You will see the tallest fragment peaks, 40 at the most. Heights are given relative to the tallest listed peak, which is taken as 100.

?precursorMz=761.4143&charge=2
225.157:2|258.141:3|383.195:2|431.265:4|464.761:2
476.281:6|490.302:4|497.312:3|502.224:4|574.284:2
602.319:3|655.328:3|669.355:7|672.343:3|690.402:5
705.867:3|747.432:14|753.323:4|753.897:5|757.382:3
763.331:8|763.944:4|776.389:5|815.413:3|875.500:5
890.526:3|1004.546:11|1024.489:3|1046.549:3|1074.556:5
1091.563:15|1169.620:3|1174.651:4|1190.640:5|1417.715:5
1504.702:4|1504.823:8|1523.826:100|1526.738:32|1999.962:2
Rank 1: ALFVSEQGK[hydroxyisobutyryl]SLTR
Est. probability: 90%
Also possible: n/a
Modifications: hydroxyisobutyrylation on K9; Elemental formula: C67H112N18O22; Theoretical neutral mass: 1520.8199 Da; Explained intensity: 27%; Bond coverage: 8 of 12; Neutral mass: 1520.814 Da
Assignments: 476.28 (y4), 690.40 (y5), 747.43 (y6), 875.50 (y7), 1004.55 (y8), 1091.56 (y9), 1190.64 (y10), 669.36 (y11^2), 431.27 (b4), 1046.55 (b9), 1074.56 (y9-NH3), 757.38 (b7-H2O)

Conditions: The sample was taken from Mus musculus. Sample conditions: material: kidney. The protein sample was treated with trypsin for digestion. Source instrument: timsTOF Pro. Fragment m/z values are singly charged equivalents where a charge could be assigned, and as recorded otherwise.